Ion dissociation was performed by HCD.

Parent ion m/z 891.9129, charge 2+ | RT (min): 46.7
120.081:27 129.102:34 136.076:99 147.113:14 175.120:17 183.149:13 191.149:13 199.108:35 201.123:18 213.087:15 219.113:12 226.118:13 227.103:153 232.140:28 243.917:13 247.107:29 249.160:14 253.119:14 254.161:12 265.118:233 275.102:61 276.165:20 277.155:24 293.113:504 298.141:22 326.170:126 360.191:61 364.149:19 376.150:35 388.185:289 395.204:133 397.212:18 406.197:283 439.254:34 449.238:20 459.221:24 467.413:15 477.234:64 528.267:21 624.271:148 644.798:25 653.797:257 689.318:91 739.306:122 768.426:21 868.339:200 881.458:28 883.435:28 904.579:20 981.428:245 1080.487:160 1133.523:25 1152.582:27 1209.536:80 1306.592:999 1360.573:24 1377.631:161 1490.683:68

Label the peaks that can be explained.
y1 +R = 175.120; y2 +G = 232.140; y3 +Y = 395.204; y5 +ND = 624.271; y6 +D = 739.306; y7 +E = 868.339; y8 +L = 981.428; y9 +V = 1080.487; y10 +E = 1209.536; y11 +P = 1306.592; y11++ = 653.797; y12 +A = 1377.631; y12++ = 689.318; b2 +EY = 293.113; b3 +L = 406.197; b4 +A = 477.234; y11-H2O++ = 644.798; b2-H2O = 275.102; b3-H2O = 388.185; b4-H2O = 459.221; a2 = 265.118; a4 = 449.238; PE-CO internal = 199.108; PE internal = 227.103; YL-CO internal = 249.160; YL internal = 277.155; APE internal = 298.141; PEV internal = 326.170; PEVL internal = 439.254; imm. Y = 136.076

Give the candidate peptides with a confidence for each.
- EYLAPEVLEDNDYGR | 0.99

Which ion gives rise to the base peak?
For m/z 1306.592, the assignment is y11: the last 11 residues (PEVLEDNDYGR), charge 1+.